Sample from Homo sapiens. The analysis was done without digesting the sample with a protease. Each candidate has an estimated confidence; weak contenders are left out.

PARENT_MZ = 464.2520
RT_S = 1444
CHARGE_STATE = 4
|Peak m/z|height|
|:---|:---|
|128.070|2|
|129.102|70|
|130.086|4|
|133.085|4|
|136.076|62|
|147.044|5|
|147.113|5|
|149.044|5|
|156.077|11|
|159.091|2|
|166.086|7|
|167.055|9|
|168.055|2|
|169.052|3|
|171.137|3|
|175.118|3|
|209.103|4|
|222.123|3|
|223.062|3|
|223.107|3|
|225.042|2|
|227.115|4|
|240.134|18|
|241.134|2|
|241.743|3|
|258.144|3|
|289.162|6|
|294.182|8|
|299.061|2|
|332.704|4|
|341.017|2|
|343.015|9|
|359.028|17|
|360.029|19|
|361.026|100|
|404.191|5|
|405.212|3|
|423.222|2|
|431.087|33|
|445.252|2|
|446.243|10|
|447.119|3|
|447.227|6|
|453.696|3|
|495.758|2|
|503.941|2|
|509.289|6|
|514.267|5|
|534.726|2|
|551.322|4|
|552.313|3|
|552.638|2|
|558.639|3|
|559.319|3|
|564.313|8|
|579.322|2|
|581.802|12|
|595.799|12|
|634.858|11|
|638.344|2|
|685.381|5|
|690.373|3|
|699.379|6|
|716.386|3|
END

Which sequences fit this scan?
YSRTQTPRAELKEKF
Confidence in the match: 99%

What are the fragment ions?
mz,ion
136.076,immonium Y
166.086,y1+
223.107,a2+
294.182,y2+
332.704,y5++
405.212,y3-H2O+
423.222,y3+
495.758,b8++
551.322,y4+
559.319,y9++
564.313,y14+++
595.799,b10++
716.386,b12++

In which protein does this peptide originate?
Prostaglandin-H2 D-isomerase (PTGDS, P41222), residues 149 to 163.

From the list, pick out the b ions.
b8, b10 and b12.

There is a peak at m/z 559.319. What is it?
Peak m/z 559.319 -> y9++: the last 9 residues (PRAELKEKF), charge 2+.